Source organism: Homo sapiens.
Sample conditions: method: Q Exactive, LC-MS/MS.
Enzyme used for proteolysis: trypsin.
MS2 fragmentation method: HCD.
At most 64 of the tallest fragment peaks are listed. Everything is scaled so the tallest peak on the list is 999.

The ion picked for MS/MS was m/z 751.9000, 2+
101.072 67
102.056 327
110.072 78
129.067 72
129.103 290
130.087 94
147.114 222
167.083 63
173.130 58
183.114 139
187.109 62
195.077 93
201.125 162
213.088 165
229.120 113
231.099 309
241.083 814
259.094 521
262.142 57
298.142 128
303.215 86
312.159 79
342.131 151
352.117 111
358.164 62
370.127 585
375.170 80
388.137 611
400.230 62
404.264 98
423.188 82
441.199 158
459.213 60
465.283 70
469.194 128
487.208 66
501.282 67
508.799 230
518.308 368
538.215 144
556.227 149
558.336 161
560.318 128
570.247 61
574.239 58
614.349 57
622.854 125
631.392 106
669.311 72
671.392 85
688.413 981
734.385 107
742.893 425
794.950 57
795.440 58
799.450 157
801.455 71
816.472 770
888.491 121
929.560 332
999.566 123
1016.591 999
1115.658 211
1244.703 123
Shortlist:
  EEEVSLQGINTRK | confident
Mods: none; Chemical formula: C62H107N19O24; Theoretical neutral mass: 1501.7736 Da; Mass error: +7.9 ppm; Matched intensity: 83%; Bonds covered: 11 of 12; From protein: Actin-binding protein WASF2 (WASF2, Q9Y6W5); Residues: 86-98; Protein's organism: Homo sapiens; Observed mass: 1501.785 Da; Residues whose order the peaks leave open: none
What each peak is:
101.072	immonium Q
102.056	a1
129.103	y1-H2O
130.087	y1-NH3
147.114	y1
173.130	SL-CO internal
183.114	SL-H2O internal
187.109	VS internal
201.125	SL internal
229.120	EV internal
231.099	a2
241.083	b2-H2O
259.094	b2
303.215	y2
358.164	EEV internal
370.127	b3-H2O
388.137	b3
400.230	y7-NH3²⁺
404.264	y3
459.213	a4
465.283	y8²⁺
469.194	b4-H2O
487.208	b4
501.282	y4-NH3
508.799	y9²⁺
518.308	y4
556.227	b5-H2O
558.336	y10²⁺
574.239	b5
622.854	y11²⁺
631.392	y5
669.311	b6-H2O
671.392	y6-NH3
688.413	y6
742.893	precursor-H2O²⁺
799.450	y7-NH3
816.472	y7
929.560	y8
999.566	y9-NH3
1016.591	y9
1115.658	y10
1244.703	y11